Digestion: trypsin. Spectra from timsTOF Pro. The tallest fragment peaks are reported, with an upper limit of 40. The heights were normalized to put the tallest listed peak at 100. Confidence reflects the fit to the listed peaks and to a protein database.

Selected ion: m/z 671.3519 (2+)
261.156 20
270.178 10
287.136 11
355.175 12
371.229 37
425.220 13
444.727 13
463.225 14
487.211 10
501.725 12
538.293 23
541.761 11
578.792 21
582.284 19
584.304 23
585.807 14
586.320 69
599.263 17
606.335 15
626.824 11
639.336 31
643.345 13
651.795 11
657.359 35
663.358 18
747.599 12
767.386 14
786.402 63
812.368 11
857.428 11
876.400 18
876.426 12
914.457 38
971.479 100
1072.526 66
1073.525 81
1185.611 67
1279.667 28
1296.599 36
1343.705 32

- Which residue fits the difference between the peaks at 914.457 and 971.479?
  Difference 57.022, in line with glycine (G) (residue mass 57.021).

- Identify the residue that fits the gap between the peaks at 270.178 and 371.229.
  The residue matching the gap of 101.051 is threonine (T), residue mass 101.048.

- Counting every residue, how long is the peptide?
  Residue count: 14.

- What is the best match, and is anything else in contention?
  GVLTGGAQ(deam)APDLNK - 99%

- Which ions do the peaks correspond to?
  y2 (261.156); b3 (270.178); internal-TGGA (287.136); b4 (371.229); b7-H2O (538.293); y12-H2O^2 (584.304); y5 (586.320); y6 (657.359); y7 (786.402); y9 (914.457); y10 (971.479); y11 (1072.526); y11 M+1 (1073.525); y12 (1185.611)

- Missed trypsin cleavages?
  No missed sites.

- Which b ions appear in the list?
  b3 and b4.